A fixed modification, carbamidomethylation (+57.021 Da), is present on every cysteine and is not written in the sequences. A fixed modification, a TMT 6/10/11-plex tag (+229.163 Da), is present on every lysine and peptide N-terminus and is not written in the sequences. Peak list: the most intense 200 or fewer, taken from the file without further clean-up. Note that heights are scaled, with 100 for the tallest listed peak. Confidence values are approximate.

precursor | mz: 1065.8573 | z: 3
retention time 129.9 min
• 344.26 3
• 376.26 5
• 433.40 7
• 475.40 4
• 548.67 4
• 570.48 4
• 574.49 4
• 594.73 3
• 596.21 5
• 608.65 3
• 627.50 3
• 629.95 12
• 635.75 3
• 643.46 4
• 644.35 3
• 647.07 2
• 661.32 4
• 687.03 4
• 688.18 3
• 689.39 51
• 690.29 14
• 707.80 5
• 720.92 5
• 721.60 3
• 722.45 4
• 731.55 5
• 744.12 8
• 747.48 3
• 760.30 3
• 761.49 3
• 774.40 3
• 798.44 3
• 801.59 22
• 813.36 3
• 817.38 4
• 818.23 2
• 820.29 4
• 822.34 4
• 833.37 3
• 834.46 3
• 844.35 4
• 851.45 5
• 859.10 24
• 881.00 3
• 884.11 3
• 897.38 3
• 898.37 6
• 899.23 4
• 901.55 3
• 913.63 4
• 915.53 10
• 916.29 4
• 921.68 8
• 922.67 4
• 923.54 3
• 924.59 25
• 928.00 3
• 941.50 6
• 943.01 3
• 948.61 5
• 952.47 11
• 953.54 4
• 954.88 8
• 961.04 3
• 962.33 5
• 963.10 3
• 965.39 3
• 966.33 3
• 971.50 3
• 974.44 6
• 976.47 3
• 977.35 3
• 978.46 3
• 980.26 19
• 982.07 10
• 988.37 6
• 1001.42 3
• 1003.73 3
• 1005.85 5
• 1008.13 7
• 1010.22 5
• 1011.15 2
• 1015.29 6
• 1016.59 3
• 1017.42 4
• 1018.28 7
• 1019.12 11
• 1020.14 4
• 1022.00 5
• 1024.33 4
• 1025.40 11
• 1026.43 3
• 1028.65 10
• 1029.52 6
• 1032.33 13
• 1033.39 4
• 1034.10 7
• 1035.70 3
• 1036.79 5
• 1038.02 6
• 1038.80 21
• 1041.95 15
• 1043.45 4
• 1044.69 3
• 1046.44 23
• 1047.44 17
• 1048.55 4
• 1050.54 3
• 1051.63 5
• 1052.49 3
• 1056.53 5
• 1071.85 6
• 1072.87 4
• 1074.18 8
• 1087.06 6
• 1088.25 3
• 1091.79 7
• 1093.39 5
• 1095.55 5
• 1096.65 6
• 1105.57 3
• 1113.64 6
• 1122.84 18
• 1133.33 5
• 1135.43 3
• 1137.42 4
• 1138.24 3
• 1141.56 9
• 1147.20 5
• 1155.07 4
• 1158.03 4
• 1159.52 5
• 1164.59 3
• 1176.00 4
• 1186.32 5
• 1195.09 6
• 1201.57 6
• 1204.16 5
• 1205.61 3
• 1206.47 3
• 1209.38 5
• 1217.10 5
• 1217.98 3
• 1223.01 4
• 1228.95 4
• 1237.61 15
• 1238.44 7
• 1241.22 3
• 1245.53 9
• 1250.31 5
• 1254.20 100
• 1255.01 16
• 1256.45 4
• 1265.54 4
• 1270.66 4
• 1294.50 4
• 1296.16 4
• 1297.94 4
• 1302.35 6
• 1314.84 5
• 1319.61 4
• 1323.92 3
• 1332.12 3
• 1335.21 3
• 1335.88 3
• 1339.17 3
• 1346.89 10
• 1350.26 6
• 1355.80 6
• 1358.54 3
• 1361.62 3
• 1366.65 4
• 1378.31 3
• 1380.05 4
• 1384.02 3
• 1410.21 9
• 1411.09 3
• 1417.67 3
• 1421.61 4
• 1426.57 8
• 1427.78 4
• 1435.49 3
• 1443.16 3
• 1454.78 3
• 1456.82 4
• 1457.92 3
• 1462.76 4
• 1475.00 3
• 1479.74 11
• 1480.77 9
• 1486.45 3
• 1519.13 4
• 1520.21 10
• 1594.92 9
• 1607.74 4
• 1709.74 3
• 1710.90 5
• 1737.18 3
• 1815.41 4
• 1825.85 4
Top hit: NMVDPKDIDDDLEGEVTEECGK
Conf.: 99%
Also possible: -
Modifications: only the fixed ones; Formula: C125[13C]12H222N29[15N]3O50S2; Matched intensity: 32%; Backbone bonds with an ion: 14 of 21; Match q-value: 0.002; Precursor neutral mass: 3194.550 Da
Matched peaks: 344.26 b(1); 376.26 y(1); 433.40 y(2); 629.95 b(7)++; 689.39 b(4); 690.29 b(4) isotope; 722.45 y(4); 801.59 b(10)++; 851.45 y(5); 859.10 b(11)++; 915.53 b(12)++; 952.47 y(6); 953.54 y(6) isotope; 980.26 b(13)++; 1051.63 y(7); 1052.49 y(7) isotope; 1122.84 b(16)++; 1237.61 y(9); 1238.44 y(9) isotope; 1245.53 y(18)-H2O++ or y(18)-NH3++; 1254.20 y(18)++; 1366.65 y(10); 1426.57 y(21)++; 1479.74 y(11); 1480.77 y(11) isotope; 1594.92 y(12); 1709.74 y(13)

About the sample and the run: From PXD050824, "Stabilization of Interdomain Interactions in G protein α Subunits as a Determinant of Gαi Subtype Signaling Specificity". Material from Homo sapiens was analysed. Proteins were subjected to digestion with trypsin. Acquisition: CID on Orbitrap Fusion. Expect fragment mass errors of up to 0.5 m/z.